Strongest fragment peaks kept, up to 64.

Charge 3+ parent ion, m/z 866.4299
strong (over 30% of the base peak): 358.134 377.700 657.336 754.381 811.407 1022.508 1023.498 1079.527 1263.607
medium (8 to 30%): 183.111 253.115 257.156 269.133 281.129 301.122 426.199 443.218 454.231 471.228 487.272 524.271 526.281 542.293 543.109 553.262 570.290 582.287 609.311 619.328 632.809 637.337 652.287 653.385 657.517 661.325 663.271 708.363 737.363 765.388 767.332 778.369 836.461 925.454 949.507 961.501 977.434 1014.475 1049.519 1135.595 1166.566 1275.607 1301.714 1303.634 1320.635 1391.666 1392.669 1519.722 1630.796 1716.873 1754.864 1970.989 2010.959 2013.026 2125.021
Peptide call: GENGIVGPTGPVGAAGPSGPNGPP(ox)GPAGSR 0.75
Peak labels:
754.381 → y8
1079.527 → y12
1022.508 → y11
1263.607 → y14
811.407 → y9
657.336 → y7
377.700 → y8²⁺
358.134 → b4
1166.566 → y13
471.228 → b5
1320.635 → y15
1392.669 → y16+i
1519.722 → y18
925.454 → y10
1970.989 → y23
454.231 → y10-H2O²⁺
570.290 → b6
542.293 → a6
487.272 → y5
609.311 → b7-H2O
1391.666 → y16
2010.959 → y24-NH3
553.262 → b6-NH3
737.363 → y8-NH3
1135.595 → b13
1754.864 → y21-H2O
1303.634 → y15-NH3
526.281 → y6-H2O

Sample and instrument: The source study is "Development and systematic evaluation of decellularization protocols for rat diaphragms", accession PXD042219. The origin of the sample is Rattus norvegicus. Protease: trypsin. Analysis was carried out on impact II.